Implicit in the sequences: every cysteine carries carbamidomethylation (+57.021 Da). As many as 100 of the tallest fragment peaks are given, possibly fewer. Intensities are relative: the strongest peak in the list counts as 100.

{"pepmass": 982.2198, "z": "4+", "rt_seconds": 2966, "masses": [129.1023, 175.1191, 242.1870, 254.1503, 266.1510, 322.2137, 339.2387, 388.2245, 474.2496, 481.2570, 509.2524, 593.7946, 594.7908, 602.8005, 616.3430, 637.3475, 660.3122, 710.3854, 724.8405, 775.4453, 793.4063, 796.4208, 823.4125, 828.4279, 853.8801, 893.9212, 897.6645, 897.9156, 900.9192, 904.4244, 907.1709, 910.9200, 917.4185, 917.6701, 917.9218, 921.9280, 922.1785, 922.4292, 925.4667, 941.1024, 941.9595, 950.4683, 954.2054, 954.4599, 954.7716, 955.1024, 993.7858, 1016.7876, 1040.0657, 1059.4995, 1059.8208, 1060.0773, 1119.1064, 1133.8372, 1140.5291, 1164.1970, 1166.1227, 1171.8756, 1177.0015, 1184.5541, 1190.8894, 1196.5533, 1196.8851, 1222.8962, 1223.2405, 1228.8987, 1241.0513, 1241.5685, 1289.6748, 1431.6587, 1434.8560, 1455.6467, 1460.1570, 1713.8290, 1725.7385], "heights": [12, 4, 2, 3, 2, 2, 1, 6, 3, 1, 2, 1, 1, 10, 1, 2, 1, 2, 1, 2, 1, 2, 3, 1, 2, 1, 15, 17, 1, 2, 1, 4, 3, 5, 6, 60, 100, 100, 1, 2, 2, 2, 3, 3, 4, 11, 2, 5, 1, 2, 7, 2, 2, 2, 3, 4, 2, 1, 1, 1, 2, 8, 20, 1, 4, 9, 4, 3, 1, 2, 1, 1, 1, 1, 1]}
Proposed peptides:
  LKPPAGWKADLLQREEEEEEEEDQEGDRETTIR [90%]
Elemental formula: C165H261N47O64; Theoretical neutral mass: 3924.8613 Da; Precursor error: -2.9 ppm
Peak labels: 922.4292 -> y31++++ iso2 | 922.1785 -> y31++++ iso1 | 921.9280 -> y31++++ | 1196.8851 -> y30+++ iso1 | 897.9156 -> y30++++ iso1 | 897.6645 -> y30++++ | 955.1024 -> y23+++ iso1 | 602.8005 -> y10++ | 1228.8987 -> y31+++ | 1196.5533 -> y30+++ | 388.2245 -> y6++ | 1016.7876 -> y25+++ | 1164.1970 -> y29+++ | 175.1191 -> y1 | 954.7716 -> y23+++ | 1140.5291 -> y28+++ | 474.2496 -> y8++ | 242.1870 -> b2 | 1431.6587 -> y23++ | 1059.4995 -> y26+++ | 853.8801 -> y14++ | 322.2137 -> b3-NH3 | 775.4453 -> y6 | 993.7858 -> b25+++ | 660.3122 -> y11++ | 339.2387 -> b3 | 593.7946 -> y10-H2O++ | 724.8405 -> y12++

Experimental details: The sample was obtained from Homo sapiens. Sample conditions: clinical group: histologically normal; time: fetal; material: ovary; extract: basic reversed-phase peptide fractionation; method: basic reversed-phase fractionation, LTQ Orbitrap Elite; fraction: 09. Digested with trypsin. Spectra were acquired by HCD fragmentation.